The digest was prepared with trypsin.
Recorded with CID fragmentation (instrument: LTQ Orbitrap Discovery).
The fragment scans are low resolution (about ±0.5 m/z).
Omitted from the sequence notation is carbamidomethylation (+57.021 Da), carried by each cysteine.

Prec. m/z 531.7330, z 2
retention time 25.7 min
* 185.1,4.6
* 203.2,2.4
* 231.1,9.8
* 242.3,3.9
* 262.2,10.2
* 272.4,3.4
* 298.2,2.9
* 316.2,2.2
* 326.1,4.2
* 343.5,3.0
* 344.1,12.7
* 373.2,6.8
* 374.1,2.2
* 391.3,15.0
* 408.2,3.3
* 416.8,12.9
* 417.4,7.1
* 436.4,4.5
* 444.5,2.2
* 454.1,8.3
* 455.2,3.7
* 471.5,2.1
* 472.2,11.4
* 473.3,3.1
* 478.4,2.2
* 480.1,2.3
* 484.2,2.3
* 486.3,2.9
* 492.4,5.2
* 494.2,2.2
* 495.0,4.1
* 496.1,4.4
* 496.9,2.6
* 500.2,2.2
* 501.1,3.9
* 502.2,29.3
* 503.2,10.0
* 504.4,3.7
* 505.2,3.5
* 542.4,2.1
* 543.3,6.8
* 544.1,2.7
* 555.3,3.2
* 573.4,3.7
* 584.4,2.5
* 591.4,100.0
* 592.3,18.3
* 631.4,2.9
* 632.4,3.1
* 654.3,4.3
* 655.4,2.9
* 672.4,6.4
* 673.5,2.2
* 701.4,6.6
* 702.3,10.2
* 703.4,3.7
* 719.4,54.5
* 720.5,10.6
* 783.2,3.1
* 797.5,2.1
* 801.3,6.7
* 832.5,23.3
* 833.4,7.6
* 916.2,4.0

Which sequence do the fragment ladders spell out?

For the precursor at m/z 531.7330 in charge state 2+, the neutral mass is 1061.451 Da.

y ions: C-terminus first, starting mass water plus a proton (19.018):
y2 262.2: +243.2 = a gap that fits D + K/Q, or E + N, or G + W, or R + S (order open)
y3 391.3: +129.1 = E
y5 591.4: +200.1 = a gap that fits A + E, or L/I + S, or T + V (order open)
y6 719.4: +128.0 = K/Q
y7 832.5: +113.1 = L/I
Last y ion to whole peptide (MH+): 230.0 = a gap that fits D + D, or E + T, or M + V (order open)

b ions read from the N-terminal end; the starting point is a proton (1.007):
b2 231.1: +230.1 = a gap that fits D + D, or E + T, or M + V (order open)
b3 344.1: +113.0 = L/I
b4 472.2: +128.1 = K/Q
b5 543.3: +71.1 = A
b6 672.4: +129.1 = E
b7 801.3: +128.9 = E
From the last b ion to the whole peptide (MH+ - H2O): 243.1 = a gap that fits D + K/Q, or E + N, or G + W, or R + S (order open)

What the steps support is {230.1}L(K/Q)AEE{243.2}; they leave the rest open. Any L could be I.

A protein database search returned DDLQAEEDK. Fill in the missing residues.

DD weighs 230.054, for the gap of 230.1.
DK weighs 243.122, for the gap of 243.2.
The peptide's calculated mass is 1061.451 Da.

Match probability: 99%
Peak annotations: 262.2 y2 | 391.3 y3 | 591.4 y5 | 719.4 y6 | 832.5 y7 | 416.8 y7^2 | 231.1 b2 | 344.1 b3 | 472.2 b4 | 543.3 b5 | 672.4 b6 | 801.3 b7 | 373.2 y3-H2O | 502.2 y4-H2O | 573.4 y5-H2O | 701.4 y6-H2O | 702.3 y6-NH3 | 326.1 b3-H2O | 454.1 b4-H2O | 654.3 b6-H2O | 203.2 a2 | 316.2 a3 | 473.3 b4 13C | 544.1 b5 13C | 592.3 y5 13C | 673.5 b6 13C | 703.4 y6-NH3 13C | 720.5 y6 13C | 833.4 y7 13C